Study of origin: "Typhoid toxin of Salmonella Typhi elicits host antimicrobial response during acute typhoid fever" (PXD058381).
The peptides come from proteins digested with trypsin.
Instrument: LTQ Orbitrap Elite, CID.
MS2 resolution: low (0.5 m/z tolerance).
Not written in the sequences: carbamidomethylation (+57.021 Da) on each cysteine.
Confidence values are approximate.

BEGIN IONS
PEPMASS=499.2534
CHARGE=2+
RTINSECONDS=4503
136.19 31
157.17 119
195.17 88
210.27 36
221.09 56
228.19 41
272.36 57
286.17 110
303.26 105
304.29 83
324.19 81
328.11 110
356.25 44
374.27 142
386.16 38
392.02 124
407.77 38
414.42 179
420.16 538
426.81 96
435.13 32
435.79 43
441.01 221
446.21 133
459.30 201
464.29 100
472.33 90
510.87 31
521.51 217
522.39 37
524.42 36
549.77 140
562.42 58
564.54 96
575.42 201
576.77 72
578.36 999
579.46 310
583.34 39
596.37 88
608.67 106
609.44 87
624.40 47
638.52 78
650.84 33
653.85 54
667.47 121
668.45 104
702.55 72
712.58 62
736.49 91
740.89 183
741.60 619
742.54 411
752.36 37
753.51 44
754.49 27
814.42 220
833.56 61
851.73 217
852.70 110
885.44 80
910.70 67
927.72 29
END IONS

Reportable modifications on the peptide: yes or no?
Yes. Modification list: formylation on the N-terminus.

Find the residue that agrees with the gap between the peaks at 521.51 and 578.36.
A gap of 56.85 fits glycine (G), residue mass 57.02.

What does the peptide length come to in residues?
8 amino acid residues.

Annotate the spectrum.
* 374.27 = y3
* 521.51 = y4
* 578.36 = y5
* 741.60 = y6
* 435.79 = y7(2+)
* 420.16 = b3
* 624.40 = b5
* 752.36 = b6
* 228.19 = y2-H2O
* 356.25 = y3-H2O
* 459.30 = b4-H2O
* 833.56 = b7-H2O
* 136.19 = imm. Y
* 522.39 = y4+i
* 579.46 = y5+i

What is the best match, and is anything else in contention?
[Formyl]-VEYGFQVK [good, 90%]

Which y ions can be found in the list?
y3, y4, y5, y6 and y7.

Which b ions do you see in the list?
b3, b5 and b6.